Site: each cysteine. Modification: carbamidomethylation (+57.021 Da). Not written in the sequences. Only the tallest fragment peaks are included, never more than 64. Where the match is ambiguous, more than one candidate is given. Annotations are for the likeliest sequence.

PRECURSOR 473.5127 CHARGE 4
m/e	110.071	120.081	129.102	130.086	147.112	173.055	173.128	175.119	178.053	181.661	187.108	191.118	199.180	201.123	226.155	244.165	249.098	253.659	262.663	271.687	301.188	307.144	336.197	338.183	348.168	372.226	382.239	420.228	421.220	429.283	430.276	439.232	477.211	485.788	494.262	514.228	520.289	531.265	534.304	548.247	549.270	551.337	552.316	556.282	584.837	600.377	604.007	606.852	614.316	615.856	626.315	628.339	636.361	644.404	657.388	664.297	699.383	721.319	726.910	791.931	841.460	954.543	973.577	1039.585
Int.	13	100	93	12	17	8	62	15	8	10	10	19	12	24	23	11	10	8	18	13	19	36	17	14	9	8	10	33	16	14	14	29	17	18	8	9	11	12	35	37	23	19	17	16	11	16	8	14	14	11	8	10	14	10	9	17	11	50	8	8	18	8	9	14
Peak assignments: H immonium (110.071), y1 (175.119), b2 (249.098), b3 (348.168), y7^2+ (430.276), b4 (477.211), y8-18^2+ (485.788), b5 (548.247), y9^2+ (551.337), y10-18^2+ (606.852), y10^2+ (615.856), y5 (644.404)
Call: [-17.0265]-QHVEAIELESKDLLKR
Match confidence: confident, 99%
Other possibilities: none
Modifications: cyclisation to pyroglutamate on the N-terminus | Elemental formula: C83H139N23O27 | Monoisotopic mass: 1890.0211 Da | Mass error: +0.3 ppm | Explained intensity: 16% | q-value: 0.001
Further peaks fit a co-eluting peptide: SLHTLFGDELCK, 3+, precursor 473.90. Ions: y1 (147.112), b2 (201.123), y2 (307.144), b3 (338.183), y3 (420.228), b4 (439.232), y4 (549.270), b5 (552.316), y5 (664.297), b6 (699.383), y6 (721.319)

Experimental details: Sampled organism(s): Mus musculus. Sample conditions: material: keratinocytes; genotype: Cre-inducible TurboID-MAP3K1 transgenic. The proteins had been digested by trypsin. These are HCD spectra acquired on Orbitrap Eclipse.